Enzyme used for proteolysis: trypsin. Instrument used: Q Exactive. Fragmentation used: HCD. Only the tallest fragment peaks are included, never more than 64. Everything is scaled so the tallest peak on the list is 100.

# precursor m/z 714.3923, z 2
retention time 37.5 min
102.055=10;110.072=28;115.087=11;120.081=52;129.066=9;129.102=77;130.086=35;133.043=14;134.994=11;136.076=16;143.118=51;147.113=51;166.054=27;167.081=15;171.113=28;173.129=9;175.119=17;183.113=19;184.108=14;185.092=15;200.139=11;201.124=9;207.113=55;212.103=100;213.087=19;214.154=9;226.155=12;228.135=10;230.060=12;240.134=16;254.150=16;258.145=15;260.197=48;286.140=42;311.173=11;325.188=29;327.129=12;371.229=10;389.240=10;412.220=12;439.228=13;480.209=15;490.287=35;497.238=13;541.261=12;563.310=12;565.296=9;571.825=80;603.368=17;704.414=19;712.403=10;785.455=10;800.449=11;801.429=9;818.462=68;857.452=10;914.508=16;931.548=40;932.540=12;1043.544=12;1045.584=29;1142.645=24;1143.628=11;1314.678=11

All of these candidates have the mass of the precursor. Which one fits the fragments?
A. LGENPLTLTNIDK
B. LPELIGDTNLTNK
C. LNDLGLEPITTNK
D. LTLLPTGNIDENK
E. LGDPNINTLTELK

Selected: E, LGDPNINTLTELK. Ion matches (b and y): 3 for A, 2 for B, 3 for C, 2 for D and 15 for E.

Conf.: almost certain
Matched peaks: internal-PN 212.103, y(10) 2+ 571.825, y(1)-H2O 129.102, y(7) 818.462, a(2) 143.118, y(1) 147.113, y(2) 260.197, b(3) 286.140, y(8) 931.548, y(4) 490.287, y(1)-NH3 130.086, y(9) 1045.584, internal-PNI 325.188, b(2) 171.113, y(10) 1142.645, y(6) 704.414, internal-DP 213.087, y(5) 603.368, y(8)-NH3 914.508, b(5)-NH3 480.209, internal-DP-CO 185.092, a(3) 258.145, internal-PN-CO 184.108, b(5) 497.238, internal-PNIN 439.228, internal-DPN 327.129, y(10)-NH3 2+ 563.310, internal-NI-CO 200.139, y(12) 1314.678, y(7)-H2O 800.449, y(3)-H2O 371.229, y(3) 389.240, immonium E 102.055, internal-NI 228.135, y(7)-NH3 801.429